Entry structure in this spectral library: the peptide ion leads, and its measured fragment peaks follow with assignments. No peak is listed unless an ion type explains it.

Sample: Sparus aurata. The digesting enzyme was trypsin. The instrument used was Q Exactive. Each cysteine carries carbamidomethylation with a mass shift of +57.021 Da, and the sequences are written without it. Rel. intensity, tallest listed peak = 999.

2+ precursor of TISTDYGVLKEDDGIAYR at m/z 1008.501
175.118	492	y1
187.143	999	a2
215.138	370	b2
242.149	170	GIA internal
579.323	593	y5
663.291	136	b6-H2O
694.350	378	y6
720.315	116	b7-H2O
749.878	326	y13++
809.375	129	y7
857.912	128	y15++
901.433	365	y16++
901.930	625	y16++ isotope
938.418	274	y8
999.990	172	p-NH3++
1066.508	587	y9
1161.574	128	y10-H2O
1162.570	289	y10-NH3
1179.596	732	y10
1207.615	112	b11
1335.679	590	y12
1498.743	184	y13
1499.750	317	y13 isotope
1801.838	243	y16
Confidence: secure